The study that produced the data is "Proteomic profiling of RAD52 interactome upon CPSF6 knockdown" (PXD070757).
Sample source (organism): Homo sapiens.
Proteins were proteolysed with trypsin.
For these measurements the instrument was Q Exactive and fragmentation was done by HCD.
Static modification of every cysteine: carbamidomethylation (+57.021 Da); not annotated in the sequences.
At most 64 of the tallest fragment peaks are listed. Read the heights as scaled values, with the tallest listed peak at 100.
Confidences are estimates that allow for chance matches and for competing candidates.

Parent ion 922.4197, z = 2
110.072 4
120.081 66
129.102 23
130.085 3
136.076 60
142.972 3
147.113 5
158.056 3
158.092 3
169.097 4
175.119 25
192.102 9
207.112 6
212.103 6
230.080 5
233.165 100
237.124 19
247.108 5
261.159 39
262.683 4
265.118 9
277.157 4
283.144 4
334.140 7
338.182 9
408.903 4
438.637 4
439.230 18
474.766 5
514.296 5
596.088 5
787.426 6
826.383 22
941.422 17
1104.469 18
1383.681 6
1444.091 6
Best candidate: FIYTSQYDNCLTYR 0.99
Modifications: only the fixed ones | Chemical formula: C83H118N20O26S | Theoretical neutral mass: 1842.8247 Da | Mass error: +0.1 ppm | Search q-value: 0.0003 | Source protein: F-box only protein 31 (FBXO31, Q5XUX0) | Protein's organism: Homo sapiens | Neutral mass: 1842.825 Da
Peak identities: 175.119 y(1), 338.182 y(2), 439.230 y(3), 826.383 y(6), 941.422 y(7), 1104.469 y(8), 261.159 b(2), 158.092 y(1)-17, 233.165 a(2), 237.124 internal-YT-28, 247.108 internal-YT-18, 265.118 internal-YT, 120.081 imm F, 136.076 imm Y